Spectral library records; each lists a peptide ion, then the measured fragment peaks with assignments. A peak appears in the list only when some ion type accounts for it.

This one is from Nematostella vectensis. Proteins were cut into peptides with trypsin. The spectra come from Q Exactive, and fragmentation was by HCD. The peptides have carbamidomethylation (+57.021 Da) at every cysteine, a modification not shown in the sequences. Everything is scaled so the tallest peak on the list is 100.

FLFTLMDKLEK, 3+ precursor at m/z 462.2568
104.053	2	Imm-M
120.081	100	Imm-F
129.102	7	y1-H2O
130.086	4	y1-NH3
147.113	5	y1
187.144	7	internal TL-CO
215.139	3	internal TL
221.128	12	internal FT-CO
231.113	5	internal FT-H2O
233.165	36	a2
244.130	2	internal DK
249.123	6	internal FT
258.145	2	y2-H2O
261.160	8	b2
276.157	2	y2
344.197	5	internal LFT-H2O
362.207	2	internal LFT
389.240	3	y3
438.747	4	y7++
488.253	2	internal LMDK
489.269	6	y8++
517.335	3	y4
553.801	1	y9-H2O++
562.805	7	y9++
619.347	2	y10++
632.361	6	y5
763.401	11	y6
876.484	11	y7
977.533	6	y8
How sure: 0.99

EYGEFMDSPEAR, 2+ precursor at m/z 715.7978
102.055	32	a1
120.081	100	Imm-F
136.076	50	Imm-Y
175.119	27	y1
265.118	45	a2
275.103	23	b2-H2O
559.282	48	y5
674.310	44	y6
805.345	40	y7
952.416	44	y8
1138.483	22	y10
How sure: 0.99